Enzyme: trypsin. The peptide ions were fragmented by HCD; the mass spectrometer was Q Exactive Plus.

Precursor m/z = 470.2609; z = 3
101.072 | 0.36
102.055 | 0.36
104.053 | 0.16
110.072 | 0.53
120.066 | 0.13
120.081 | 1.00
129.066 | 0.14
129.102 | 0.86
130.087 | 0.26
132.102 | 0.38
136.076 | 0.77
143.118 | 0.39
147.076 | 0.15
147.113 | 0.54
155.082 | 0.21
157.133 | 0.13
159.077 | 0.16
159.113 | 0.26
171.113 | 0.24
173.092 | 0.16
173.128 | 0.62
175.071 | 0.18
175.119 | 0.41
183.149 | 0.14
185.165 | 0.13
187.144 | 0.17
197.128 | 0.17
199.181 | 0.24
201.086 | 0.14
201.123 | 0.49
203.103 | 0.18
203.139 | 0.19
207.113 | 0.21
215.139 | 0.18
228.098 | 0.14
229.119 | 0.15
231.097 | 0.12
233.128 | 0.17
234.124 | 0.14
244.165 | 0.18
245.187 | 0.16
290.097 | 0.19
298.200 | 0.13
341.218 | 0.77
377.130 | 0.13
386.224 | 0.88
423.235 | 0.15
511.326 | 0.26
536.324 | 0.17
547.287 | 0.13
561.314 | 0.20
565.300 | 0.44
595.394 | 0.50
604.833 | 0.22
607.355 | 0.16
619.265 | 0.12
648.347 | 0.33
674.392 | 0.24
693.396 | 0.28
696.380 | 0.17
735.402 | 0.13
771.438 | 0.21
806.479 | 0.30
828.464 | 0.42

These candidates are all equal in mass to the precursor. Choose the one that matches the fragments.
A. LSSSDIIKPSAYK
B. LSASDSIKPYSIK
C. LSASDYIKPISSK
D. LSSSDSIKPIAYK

LSSSDIIKPSAYK (A).

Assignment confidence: 99%
Fragment assignments: 129.102 = y(1)-H2O; 136.076 = imm(Y); 173.128 = a(2); 147.113 = y(1); 201.123 = b(2); 565.300 = y(5); 648.347 = y(12)++; 806.479 = y(7); 693.396 = y(6); 130.087 = y(1)-NH3; 604.833 = y(11)++; 561.314 = y(10)++; 290.097 = internal SSD; 147.076 = y(2)-NH3++; 547.287 = y(5)-H2O; 377.130 = internal SSSD